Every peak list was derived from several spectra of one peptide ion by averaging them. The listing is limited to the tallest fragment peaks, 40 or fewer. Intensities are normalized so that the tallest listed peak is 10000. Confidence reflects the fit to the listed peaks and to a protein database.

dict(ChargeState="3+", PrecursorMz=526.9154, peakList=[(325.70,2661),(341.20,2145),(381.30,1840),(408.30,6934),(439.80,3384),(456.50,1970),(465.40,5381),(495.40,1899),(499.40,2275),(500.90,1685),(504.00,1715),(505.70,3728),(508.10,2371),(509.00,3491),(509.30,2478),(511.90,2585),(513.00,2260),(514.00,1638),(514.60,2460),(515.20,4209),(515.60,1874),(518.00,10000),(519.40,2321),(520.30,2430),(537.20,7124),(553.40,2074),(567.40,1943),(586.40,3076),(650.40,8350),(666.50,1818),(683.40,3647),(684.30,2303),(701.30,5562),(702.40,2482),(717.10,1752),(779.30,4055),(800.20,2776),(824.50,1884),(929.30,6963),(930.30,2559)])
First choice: VNGDSVEVEIENM[+15.9949]K
ID confidence: almost certain, 99%
Monoisotopic mass: 1577.7243 Da; Bonds covered: 7 of 13
Marked peaks:
- 408.30: y(3) +NM[+15.9949]K
- 537.20: y(4) +E
- 650.40: y(5) +I
- 325.70: y(5)(2+)
- 779.30: y(6) +E
- 439.80: y(7)(2+) +V
- 683.40: y(12)(2+)
- 701.30: b(7)
- 800.20: b(8) +V
- 929.30: b(9) +E
- 465.40: b(9)(2+)
- 586.40: b(11)(2+) +IE
- 717.10: b(13)(2+) +NM[+15.9949]
- 495.40: y(8)-H2O(2+)
- 702.40: b(7) 13C
- 930.30: b(9) 13C

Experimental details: Sample: Schizosaccharomyces pombe. The peptide ions were fragmented by CID. Fragment masses are of low resolution, good to about 0.5 m/z.